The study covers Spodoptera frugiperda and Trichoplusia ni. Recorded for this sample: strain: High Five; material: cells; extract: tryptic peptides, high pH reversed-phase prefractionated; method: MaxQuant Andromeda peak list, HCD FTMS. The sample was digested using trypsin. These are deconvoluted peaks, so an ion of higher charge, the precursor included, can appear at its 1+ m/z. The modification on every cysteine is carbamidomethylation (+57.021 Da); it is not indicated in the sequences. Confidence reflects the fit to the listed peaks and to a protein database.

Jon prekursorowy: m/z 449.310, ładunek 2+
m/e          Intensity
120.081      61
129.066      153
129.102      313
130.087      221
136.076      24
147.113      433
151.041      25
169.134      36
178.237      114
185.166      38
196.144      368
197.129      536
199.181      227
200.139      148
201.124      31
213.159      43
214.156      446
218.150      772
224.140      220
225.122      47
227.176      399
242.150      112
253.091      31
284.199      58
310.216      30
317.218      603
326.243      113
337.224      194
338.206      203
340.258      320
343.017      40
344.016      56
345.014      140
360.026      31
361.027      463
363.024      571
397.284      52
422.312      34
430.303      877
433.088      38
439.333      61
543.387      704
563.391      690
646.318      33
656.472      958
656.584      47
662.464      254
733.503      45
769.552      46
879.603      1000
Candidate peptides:
  QILLLVAK: very high, 99%
Bonds covered: 7 of 7
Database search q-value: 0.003
Observed mass: 896.605 Da
Order not fixed by the main ion series: none
Labelled peaks: [(129.10, "y1-H2O+"), (130.09, "y1-NH3+"), (147.11, "y1+"), (185.17, "int(LV-CO)"), (199.18, "int(IL-CO)"), (200.14, "y2-H2O+"), (201.12, "y2-NH3+"), (213.16, "int(LV)"), (214.16, "a2+"), (218.15, "y2+"), (224.14, "b2-H2O+"), (225.12, "b2-NH3+"), (227.18, "int(IL)"), (242.15, "b2+"), (284.20, "int(LVA)"), (317.22, "y3+"), (326.24, "int(LLV)"), (337.22, "b3-H2O+"), (338.21, "b3-NH3+"), (340.26, "int(ILL)"), (397.28, "int(LLVA)"), (430.30, "y4+"), (543.39, "y5+"), (563.39, "b5-H2O+"), (656.47, "y6+"), (662.46, "b6-H2O+"), (733.50, "b7-H2O+"), (769.55, "y7+")]